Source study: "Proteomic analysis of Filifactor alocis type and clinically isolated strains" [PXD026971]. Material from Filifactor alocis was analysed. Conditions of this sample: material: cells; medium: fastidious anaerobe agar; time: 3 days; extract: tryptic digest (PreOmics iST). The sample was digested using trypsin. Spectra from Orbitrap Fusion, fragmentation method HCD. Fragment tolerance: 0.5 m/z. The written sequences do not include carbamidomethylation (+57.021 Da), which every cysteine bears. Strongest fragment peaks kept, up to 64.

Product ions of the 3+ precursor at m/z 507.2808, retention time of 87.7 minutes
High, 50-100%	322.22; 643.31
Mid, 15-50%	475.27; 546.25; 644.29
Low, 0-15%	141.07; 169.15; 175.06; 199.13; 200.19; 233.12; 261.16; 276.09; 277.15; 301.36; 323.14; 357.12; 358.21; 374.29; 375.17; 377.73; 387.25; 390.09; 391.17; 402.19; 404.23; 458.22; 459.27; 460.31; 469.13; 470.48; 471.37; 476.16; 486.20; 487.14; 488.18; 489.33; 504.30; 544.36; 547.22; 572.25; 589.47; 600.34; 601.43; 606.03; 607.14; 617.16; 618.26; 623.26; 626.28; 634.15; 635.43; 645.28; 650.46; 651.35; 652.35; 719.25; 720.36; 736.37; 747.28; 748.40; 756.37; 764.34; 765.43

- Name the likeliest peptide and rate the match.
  {"FENLFLIPAAQTR": 0.99}

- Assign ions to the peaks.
  175.06 y1 | 276.09 y2 | 277.15 b2 | 322.22 y6++ | 391.17 b3 | 404.23 y3 | 475.27 y4 | 476.16 y4 isotope | 486.20 b4-H2O | 504.30 b4 | 546.25 y5 | 547.22 y5 isotope | 643.31 y6 | 644.29 y6 isotope | 651.35 b5 | 652.35 b5 isotope | 756.37 y7 | 764.34 b6 | 765.43 b6 isotope

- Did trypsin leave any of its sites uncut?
  No.

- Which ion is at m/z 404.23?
  The peak at m/z 404.23 is y3: the last 3 residues (QTR), charge 1+.

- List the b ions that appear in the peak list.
  b2, b3, b4, b5 and b6.

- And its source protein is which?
  Septum site-determining protein MinD (minD, D6GSJ5), residues 80 to 92.